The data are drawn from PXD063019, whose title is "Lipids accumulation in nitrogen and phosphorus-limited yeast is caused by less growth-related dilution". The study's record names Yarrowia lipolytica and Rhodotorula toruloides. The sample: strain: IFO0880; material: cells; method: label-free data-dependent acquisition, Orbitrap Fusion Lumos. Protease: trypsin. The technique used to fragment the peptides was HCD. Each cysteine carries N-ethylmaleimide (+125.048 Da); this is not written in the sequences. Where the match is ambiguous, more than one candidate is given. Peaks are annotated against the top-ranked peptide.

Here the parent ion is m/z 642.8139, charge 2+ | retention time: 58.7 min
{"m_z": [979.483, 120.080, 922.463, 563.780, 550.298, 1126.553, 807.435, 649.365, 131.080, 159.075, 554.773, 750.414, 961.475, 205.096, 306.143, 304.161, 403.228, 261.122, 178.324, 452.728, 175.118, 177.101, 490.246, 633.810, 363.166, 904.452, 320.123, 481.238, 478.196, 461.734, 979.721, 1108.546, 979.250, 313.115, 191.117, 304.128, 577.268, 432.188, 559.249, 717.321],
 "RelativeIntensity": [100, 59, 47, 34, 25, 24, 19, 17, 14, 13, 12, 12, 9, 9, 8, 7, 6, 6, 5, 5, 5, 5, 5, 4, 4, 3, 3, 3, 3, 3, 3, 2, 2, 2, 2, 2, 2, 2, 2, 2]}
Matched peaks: 979.483 [y9+] | 120.080 [imm. F] | 922.463 [y8+] | 563.780 [y10++] | 550.298 [y4+] | 1126.553 [y10+] | 807.435 [y7+] | 649.365 [y5+] | 131.080 [a2+] | 159.075 [b2+] | 554.773 [y10-H2O++] | 750.414 [y6+] | 961.475 [y9-H2O+] | 205.096 [internal FG] | 306.143 [b3+] | 304.161 [y2+] | 403.228 [y3+] | 452.728 [y8-H2O++] | 175.118 [y1+] | 177.101 [internal FG-CO] | 490.246 [y9++] | 633.810 [prec-H2O++] | 363.166 [b4+] | 904.452 [y8-H2O+] | 320.123 [internal FGD] | 481.238 [y9-H2O++] | 478.196 [b5+] | 461.734 [y8++] | 1108.546 [y10-H2O+] | 717.321 [b8-H2O+]
Proposed peptide: SAFGDGTVFVER, 0.99
Monoisotopic mass: 1283.6146 Da | Error: -1.1 ppm | Matched intensity: 94% | Bond coverage: 10 of 11 | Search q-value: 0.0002 | Precursor neutral mass: 1283.613 Da